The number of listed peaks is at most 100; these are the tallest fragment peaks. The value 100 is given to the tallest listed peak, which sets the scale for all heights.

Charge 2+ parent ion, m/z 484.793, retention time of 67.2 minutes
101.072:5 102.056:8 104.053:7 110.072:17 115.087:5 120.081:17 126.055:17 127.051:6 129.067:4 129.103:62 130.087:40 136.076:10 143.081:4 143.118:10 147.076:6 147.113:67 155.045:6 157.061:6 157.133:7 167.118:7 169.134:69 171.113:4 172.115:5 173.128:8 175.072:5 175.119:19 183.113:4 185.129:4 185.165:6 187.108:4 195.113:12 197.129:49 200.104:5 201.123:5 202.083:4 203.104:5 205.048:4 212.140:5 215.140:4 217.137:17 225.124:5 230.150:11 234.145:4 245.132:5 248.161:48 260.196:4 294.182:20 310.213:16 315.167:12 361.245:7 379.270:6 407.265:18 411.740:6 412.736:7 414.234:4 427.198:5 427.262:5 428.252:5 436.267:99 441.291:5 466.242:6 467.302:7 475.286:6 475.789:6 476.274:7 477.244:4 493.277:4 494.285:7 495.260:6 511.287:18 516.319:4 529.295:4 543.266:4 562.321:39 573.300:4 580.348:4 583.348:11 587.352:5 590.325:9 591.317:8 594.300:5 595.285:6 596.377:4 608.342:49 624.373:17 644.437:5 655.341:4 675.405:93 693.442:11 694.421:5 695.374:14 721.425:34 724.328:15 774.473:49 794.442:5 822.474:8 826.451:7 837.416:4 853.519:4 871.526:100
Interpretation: PPVISNITK
Est. probability: 99%
Formula: C44H77N11O13
Calculated mass: 967.5702 Da
Share of listed intensity explained: 71%
Bond coverage: 8 of 8
Observed mass: 967.571 Da
Cleavage: one end was not made by the enzyme
Interpreted peaks:
y1-H2O 129.103
y1-NH3 130.087
y1 147.113
a2 167.118
internal-PV-CO 169.134
internal-IS-CO 173.128
internal-IS-H2O 183.113
b2 195.113
internal-PV 197.129
internal-IS 201.123
internal-SN 202.083
internal-IT 215.140
y2-H2O 230.150
y2 248.161
b3 294.182
internal-PVI 310.213
internal-ISN 315.167
y3 361.245
a4 379.270
b4 407.265
internal-VISN 414.234
y8-H2O(2+) 427.262
internal-ISNI 428.252
y8(2+) 436.267
y4 475.286
p-H2O(2+) 475.789
internal-PVISN 511.287
y5 562.321
a6 580.348
b6-H2O 590.325
b6-NH3 591.317
b6 608.342
internal-PVISNI 624.373
y6 675.405
b7 721.425
y7 774.473
b8 822.474
y8-H2O 853.519
y8 871.526

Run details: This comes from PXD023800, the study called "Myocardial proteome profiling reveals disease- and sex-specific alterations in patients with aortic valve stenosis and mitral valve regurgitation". This one is from Homo sapiens. Left ventricular myocardial biopsies from patients with aortic valve stenosis, mitral valve regurgitation and healthy donor hearts were profiled by label-free proteomics to find disease- and sex-specific protein changes. Individual samples were measured on an Orbitrap Fusion, and a pooled reference peptide mix from all groups was measured on a Q Exactive HF-X. Experimental condition: run type: pooled QC; method: Q Exactive HF-X, label-free data-dependent acquisition, unfractionated. Protease for the digest: trypsin. Peptides were fragmented with HCD.